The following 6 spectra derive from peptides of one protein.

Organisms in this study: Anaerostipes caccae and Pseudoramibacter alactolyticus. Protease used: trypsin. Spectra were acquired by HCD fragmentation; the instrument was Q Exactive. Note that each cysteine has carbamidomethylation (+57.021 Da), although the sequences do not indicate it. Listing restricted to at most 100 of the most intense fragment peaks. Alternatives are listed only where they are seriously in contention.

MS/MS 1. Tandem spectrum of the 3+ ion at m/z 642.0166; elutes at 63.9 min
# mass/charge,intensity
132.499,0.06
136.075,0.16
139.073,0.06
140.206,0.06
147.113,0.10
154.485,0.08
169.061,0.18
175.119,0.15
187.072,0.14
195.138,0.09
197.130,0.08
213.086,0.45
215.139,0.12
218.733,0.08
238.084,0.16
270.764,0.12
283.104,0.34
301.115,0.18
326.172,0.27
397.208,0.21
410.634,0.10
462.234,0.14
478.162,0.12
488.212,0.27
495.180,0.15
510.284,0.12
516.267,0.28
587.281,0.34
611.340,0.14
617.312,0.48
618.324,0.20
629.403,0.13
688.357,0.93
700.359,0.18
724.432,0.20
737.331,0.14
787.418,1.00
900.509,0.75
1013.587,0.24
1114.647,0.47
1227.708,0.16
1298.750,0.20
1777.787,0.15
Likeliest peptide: EGNPDIAITLLVATGFHR - very strong
Labelled peaks:
- 175.119: y(1) +R
- 516.267: y(4) +GFH
- 617.312: y(5) +T
- 688.357: y(6) +A
- 787.418: y(7) +V
- 900.509: y(8) +L
- 1013.587: y(9) +L
- 1114.647: y(10) +T
- 1227.708: y(11) +I
- 1298.750: y(12) +A
- 187.072: b(2) +EG
- 301.115: b(3) +N
- 169.061: b(2)-H2O
- 283.104: b(3)-H2O
- 495.180: b(5)-H2O
- 197.130: IT-H2O internal
- 213.086: PD internal
- 215.139: IT internal
- 326.172: PDI internal
- 397.208: PDIA internal
- 611.340: PDIAIT internal

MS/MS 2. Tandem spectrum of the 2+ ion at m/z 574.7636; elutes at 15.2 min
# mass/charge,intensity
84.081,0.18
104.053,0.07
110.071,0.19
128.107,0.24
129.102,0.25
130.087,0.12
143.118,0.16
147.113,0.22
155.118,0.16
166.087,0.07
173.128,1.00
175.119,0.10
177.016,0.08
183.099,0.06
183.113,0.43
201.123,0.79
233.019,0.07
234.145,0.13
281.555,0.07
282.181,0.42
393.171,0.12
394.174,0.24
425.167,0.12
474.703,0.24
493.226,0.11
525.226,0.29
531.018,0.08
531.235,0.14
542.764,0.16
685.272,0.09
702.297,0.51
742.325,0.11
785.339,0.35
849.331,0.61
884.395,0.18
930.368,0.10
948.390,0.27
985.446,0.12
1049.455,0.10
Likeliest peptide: VTVM[Oxidation]GNHCSK - very strong
Labelled peaks:
- 147.113: y(1) +K
- 234.145: y(2) +S
- 394.174: y(3) +C
- 531.235: y(4) +H
- 702.297: y(6) +GN
- 849.331: y(7) +M[Oxidation]
- 425.167: y(7)++
- 948.390: y(8) +V
- 474.703: y(8)++
- 1049.455: y(9) +T
- 525.226: y(9)++
- 201.123: b(2) +VT
- 129.102: y(1)-H2O
- 130.087: y(1)-NH3
- 685.272: y(6)-NH3
- 785.339: y(7)-CH4SO
- 393.171: y(7)-CH4SO++
- 884.395: y(8)-CH4SO
- 985.446: y(9)-CH4SO
- 493.226: y(9)-CH4SO++
- 183.113: b(2)-H2O
- 282.181: b(3)-H2O
- 173.128: a(2)
- 542.764: prec-CH4SO++
- 84.081: immonium K-NH3
- 104.053: immonium M
- 110.071: immonium H

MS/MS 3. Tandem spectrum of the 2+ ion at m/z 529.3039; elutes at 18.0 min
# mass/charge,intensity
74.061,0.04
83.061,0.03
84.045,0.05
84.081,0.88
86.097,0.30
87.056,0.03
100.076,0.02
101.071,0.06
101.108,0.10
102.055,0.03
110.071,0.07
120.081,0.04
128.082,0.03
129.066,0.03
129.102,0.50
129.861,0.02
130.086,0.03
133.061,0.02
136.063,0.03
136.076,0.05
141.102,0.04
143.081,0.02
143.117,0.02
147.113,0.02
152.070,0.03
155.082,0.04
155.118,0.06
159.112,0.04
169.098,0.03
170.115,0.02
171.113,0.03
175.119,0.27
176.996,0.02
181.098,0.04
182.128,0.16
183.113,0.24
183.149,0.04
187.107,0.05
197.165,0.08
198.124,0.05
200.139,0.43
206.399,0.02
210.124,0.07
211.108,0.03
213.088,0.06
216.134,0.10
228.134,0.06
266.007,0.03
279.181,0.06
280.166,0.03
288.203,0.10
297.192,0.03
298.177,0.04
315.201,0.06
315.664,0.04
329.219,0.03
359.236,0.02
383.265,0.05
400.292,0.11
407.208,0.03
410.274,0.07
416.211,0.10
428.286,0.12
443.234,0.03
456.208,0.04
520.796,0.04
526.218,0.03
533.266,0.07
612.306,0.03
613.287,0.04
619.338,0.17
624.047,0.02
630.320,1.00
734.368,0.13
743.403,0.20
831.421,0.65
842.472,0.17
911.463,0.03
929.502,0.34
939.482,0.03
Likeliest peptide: KSVLPGVSDR - very strong
Labelled peaks:
- 175.119: y(1) +R
- 533.266: y(5)
- 630.320: y(6) +P
- 315.664: y(6)++
- 743.403: y(7) +L
- 842.472: y(8) +V
- 929.502: y(9) +S
- 216.134: b(2) +KS
- 315.201: b(3) +V
- 428.286: b(4) +L
- 612.306: y(6)-H2O
- 613.287: y(6)-NH3
- 198.124: b(2)-H2O
- 297.192: b(3)-H2O
- 298.177: b(3)-NH3
- 410.274: b(4)-H2O
- 101.108: a(1)
- 400.292: a(4)
- 456.208: PGVSD internal
- 84.081: immonium K-NH3
- 86.097: immonium L/I

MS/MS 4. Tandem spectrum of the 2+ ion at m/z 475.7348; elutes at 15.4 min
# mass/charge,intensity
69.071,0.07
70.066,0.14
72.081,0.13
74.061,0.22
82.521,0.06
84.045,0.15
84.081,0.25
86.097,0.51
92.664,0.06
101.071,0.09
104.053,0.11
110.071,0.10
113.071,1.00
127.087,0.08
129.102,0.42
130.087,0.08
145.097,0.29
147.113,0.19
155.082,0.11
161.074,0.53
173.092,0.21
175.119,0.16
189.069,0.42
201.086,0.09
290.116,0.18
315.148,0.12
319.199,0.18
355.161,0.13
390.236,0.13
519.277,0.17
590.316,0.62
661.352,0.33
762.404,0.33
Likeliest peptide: GMTAAEATAK - very strong
Labelled peaks:
- 147.113: y(1) +K
- 319.199: y(3) +TA
- 390.236: y(4) +A
- 519.277: y(5) +E
- 590.316: y(6) +A
- 661.352: y(7) +A
- 762.404: y(8) +T
- 189.069: b(2) +GM
- 290.116: b(3) +T
- 129.102: y(1)-H2O
- 130.087: y(1)-NH3
- 161.074: a(2)
- 145.097: TA-CO internal
- 155.082: TA-H2O internal
- 173.092: TA internal
- 201.086: AE internal
- 74.061: immonium T
- 84.045: immonium E-H2O
- 84.081: immonium K-NH3
- 104.053: immonium M

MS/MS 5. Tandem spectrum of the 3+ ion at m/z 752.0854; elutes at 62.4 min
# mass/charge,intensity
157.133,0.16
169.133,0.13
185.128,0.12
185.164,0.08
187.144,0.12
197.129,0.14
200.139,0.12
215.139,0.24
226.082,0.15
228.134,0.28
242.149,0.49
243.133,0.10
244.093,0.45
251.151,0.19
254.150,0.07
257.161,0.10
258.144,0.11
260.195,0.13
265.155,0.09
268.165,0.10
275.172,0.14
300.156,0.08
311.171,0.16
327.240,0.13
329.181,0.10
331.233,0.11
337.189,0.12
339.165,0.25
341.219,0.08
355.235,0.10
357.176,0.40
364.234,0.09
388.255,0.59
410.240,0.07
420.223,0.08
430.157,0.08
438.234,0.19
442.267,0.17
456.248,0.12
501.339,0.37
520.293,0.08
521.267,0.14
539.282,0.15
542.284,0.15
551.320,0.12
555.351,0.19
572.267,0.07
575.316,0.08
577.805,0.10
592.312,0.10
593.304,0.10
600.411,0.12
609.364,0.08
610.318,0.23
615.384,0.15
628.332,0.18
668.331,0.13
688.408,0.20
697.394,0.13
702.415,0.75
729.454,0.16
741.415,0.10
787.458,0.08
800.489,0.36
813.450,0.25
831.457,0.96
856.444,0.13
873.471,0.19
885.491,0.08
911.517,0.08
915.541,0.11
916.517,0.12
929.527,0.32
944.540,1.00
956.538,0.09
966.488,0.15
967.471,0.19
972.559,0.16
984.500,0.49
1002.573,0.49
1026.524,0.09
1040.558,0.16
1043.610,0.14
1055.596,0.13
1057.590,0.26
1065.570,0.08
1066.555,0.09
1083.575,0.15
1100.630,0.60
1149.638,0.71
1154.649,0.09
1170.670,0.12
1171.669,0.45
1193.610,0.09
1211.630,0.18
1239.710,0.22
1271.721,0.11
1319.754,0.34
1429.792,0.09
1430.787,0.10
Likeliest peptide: LTLNLADDQVAGVLESNIGALK - very strong
Labelled peaks:
- 260.195: y(2) +LK
- 331.233: y(3) +A
- 388.255: y(4) +G
- 501.339: y(5) +I
- 615.384: y(6) +N
- 702.415: y(7) +S
- 831.457: y(8) +E
- 944.540: y(9) +L
- 1043.610: y(10) +V
- 1100.630: y(11) +G
- 1171.669: y(12) +A
- 215.139: b(2) +LT
- 442.267: b(4) +LN
- 555.351: b(5) +L
- 741.415: b(7) +AD
- 856.444: b(8) +D
- 984.500: b(9) +Q
- 1083.575: b(10) +V
- 1211.630: b(12) +AG
- 813.450: y(8)-H2O
- 1154.649: y(12)-NH3
- 197.129: b(2)-H2O
- 609.364: b(6)-NH3
- 966.488: b(9)-H2O
- 967.471: b(9)-NH3
- 1193.610: b(12)-H2O
- 187.144: a(2)
- 157.133: LA-CO internal
- 185.128: LA internal
- 200.139: LN-CO internal
- 228.134: LN internal
- 242.149: IGA internal
- 243.133: LE internal
- 244.093: DQ internal
- 300.156: LAD internal
- 311.171: TLN-H2O internal
- 329.181: TLN internal
- 341.219: LNL internal
- 355.235: IGAL internal
- 430.157: ADDQ internal

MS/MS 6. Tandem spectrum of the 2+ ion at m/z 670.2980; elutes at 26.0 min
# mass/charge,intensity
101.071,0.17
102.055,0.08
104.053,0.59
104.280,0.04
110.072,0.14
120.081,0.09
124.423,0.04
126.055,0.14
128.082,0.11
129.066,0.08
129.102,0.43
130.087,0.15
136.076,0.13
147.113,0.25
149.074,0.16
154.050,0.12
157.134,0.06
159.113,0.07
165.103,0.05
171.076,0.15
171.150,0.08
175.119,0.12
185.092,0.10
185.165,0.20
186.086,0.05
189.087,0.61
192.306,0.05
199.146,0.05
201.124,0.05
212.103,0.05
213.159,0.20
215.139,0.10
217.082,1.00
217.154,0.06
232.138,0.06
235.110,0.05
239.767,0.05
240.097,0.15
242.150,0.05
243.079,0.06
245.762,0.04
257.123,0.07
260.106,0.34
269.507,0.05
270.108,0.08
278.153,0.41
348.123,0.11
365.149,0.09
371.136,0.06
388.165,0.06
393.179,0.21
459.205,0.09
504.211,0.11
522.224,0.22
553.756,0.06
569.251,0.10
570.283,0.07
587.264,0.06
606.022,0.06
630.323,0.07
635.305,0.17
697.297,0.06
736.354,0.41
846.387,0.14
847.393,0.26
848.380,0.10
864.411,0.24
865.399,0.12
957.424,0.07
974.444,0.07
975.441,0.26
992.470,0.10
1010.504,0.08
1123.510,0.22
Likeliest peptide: SEMQQTIEDMK - very strong
Labelled peaks:
- 147.113: y(1) +K
- 278.153: y(2) +M
- 393.179: y(3) +D
- 522.224: y(4) +E
- 635.305: y(5) +I
- 736.354: y(6) +T
- 864.411: y(7) +Q
- 992.470: y(8) +Q
- 1123.510: y(9) +M
- 217.082: b(2) +SE
- 348.123: b(3) +M
- 129.102: y(1)-H2O
- 130.087: y(1)-NH3
- 504.211: y(4)-H2O
- 847.393: y(7)-NH3
- 975.441: y(8)-NH3
- 189.087: a(2)
- 215.139: TI internal
- 257.123: QQ internal
- 260.106: MQ internal
- 388.165: MQQ internal
- 459.205: TIED internal
- 101.071: immonium Q
- 102.055: immonium E
- 104.053: immonium M

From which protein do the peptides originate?
Uncharacterized protein (HMP0721_1535, E6MHQ0, Pseudoramibacter alactolyticus).

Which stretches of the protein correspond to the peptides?
LTLNLADDQVAGVLESNIGALK (12-33), EGNPDIAITLLVATGFHR (91-108), KSVLPGVSDR (183-192), VTVMGNHCSK (193-202), GMTAAEATAK (298-307), SEMQQTIEDMK (377-387).

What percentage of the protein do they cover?
covered=81; length=426 residues; coverage=19%